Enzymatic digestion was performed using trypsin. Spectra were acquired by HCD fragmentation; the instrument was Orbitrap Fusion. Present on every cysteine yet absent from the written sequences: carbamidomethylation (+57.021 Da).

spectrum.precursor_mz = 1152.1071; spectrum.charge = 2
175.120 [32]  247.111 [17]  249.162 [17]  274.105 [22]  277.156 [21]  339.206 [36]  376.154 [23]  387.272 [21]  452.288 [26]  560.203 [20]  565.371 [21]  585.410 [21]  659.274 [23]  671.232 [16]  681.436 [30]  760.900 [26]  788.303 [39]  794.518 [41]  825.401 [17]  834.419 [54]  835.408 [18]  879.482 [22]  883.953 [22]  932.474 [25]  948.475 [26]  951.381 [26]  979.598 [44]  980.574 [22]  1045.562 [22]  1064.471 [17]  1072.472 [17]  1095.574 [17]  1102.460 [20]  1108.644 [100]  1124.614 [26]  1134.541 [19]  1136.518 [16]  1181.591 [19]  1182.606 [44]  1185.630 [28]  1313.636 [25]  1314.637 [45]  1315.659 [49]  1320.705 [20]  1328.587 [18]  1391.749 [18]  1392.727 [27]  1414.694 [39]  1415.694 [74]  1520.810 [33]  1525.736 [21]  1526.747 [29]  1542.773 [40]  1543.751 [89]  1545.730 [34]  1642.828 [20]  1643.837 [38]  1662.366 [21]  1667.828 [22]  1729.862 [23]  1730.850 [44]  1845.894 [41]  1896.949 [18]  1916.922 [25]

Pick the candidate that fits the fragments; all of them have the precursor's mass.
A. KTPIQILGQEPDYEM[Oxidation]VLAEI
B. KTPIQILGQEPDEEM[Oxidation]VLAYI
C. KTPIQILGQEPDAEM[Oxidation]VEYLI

Option C.

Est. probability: 99%
What each peak is:
  376.154 int. EM[Oxidation]V
  452.288 int. PIQI
  560.203 int. PDAEM[Oxidation]
  565.371 int. PIQIL
  659.274 int. PDAEM[Oxidation]V
  681.436 b6
  760.900 b14(2+)
  794.518 b7
  825.401 b15-H2O(2+)
  834.419 b15(2+)
  883.953 b16(2+)
  948.475 b17(2+)
  979.598 b9
  1108.644 b10
  1320.705 b12
  1391.749 b13
  1520.810 b14
  1667.828 b15
  1845.894 y16-H2O
Probable co-eluting peptide: GESLADSVQTMSCYADVVVLR (2+), giving y1 175.120, b3 274.105, y3 387.272, y5 585.410, y10 1181.591